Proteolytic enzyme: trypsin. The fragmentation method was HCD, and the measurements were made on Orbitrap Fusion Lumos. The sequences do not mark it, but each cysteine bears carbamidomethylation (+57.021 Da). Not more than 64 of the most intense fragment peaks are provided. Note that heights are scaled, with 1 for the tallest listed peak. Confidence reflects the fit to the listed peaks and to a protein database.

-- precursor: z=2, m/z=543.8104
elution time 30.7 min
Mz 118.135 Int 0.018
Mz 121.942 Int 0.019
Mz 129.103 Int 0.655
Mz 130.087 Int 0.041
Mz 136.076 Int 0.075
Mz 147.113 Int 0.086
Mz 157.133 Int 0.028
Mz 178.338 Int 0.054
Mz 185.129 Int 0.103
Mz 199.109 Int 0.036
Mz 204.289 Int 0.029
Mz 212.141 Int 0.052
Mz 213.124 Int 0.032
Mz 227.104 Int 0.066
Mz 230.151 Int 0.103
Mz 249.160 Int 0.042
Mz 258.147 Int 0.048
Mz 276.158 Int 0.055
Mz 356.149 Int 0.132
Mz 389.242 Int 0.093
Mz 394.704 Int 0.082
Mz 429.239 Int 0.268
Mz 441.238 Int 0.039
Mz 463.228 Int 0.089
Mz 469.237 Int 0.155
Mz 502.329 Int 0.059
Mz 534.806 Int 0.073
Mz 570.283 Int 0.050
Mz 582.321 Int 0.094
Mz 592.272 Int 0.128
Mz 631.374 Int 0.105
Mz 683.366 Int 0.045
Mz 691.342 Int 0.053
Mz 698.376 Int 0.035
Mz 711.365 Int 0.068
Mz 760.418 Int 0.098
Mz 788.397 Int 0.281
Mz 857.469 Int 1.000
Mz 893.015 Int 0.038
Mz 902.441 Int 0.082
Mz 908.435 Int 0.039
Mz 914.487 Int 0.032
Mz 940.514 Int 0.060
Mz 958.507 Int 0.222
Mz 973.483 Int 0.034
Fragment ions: y1+ +K 147.113 | y2+ +E 276.158 | y3+ +I 389.242 | y4+ +I 502.329 | y5+ +E 631.374 | y6+ +Q(deam) 760.418 | y7+ +P 857.469 | y7++ 429.239 | y8+ +T 958.507 | b2+ +KT 230.151 | b6+ 698.376 | b8+ +IE 940.514 | y1-H2O+ 129.103 | y1-NH3+ 130.087 | y2-H2O+ 258.147 | b2-H2O+ 212.141 | b2-NH3+ 213.124 | prec-H2O++ 534.806 | int TP 199.109 | int PQ(deam) 227.104 | int PQ(deam)E 356.149 | int PQ(deam)EI 469.237 | int PQ(deam)EII 582.321 | int PQ(deam)EIIE 711.365
ID: KTPQ(deam)EIIEK
Est. probability: 99%
Mods: deamidation on Q4 | Calculated monoisotopic mass: 1085.5968 Da | Mass error: +8.6 ppm | Explained intensity: 73% | Backbone bonds with an ion: 8 of 8 | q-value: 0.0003 | Precursor neutral mass: 1085.606 Da | Stretches of unproven order: none